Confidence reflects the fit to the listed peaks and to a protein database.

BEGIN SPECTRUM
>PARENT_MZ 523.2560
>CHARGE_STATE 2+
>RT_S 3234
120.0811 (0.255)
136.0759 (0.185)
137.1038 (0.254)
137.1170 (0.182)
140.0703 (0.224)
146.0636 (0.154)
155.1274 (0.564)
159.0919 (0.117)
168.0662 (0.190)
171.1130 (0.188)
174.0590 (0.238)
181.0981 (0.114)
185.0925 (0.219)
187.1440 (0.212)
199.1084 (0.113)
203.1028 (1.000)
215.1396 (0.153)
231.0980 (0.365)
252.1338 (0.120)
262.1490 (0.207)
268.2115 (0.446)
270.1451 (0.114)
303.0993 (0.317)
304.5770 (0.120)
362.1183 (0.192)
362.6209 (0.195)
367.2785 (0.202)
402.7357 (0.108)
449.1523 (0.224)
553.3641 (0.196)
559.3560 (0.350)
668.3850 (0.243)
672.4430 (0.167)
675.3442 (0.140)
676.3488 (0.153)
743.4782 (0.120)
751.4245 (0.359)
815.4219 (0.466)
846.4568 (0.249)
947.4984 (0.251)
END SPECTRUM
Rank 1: TEM(ox)DWVLK(+8)
Chance of being right: 0.90
Mods: oxidation on M3 and a heavy SILAC label on K8 | Molecular formula: C40[13C]6H72N8[15N]2O15S | Theoretical neutral mass: 1044.5041 Da | Intensity explained: 45% | Backbone bonds with an ion: 6 of 7 | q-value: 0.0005 | Source protein: Heterogeneous nuclear ribonucleoprotein F (HNRNPF, P52597) | Position in protein: 91-98 | Observed mass: 1044.497 Da
What each peak is: 137.1170 (y1-H2O) | 155.1274 (y1) | 159.0919 (imm. W) | 203.1028 (a2) | 231.0980 (b2) | 268.2115 (y2) | 367.2785 (y3) | 449.1523 (int. M(ox)DW) | 553.3641 (y4) | 668.3850 (y5) | 751.4245 (y6-CH4SO) | 815.4219 (y6)

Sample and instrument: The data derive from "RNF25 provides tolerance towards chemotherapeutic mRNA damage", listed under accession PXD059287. Taxonomy: Homo sapiens. Sample details: strain: HAP1; material: cells; dose: 5 µM; time: 4 hours; extract: diGly (ubiquitin remnant) peptide enrichment. Protein cleavage by trypsin. Instrument: Q Exactive Plus; fragmentation: HCD.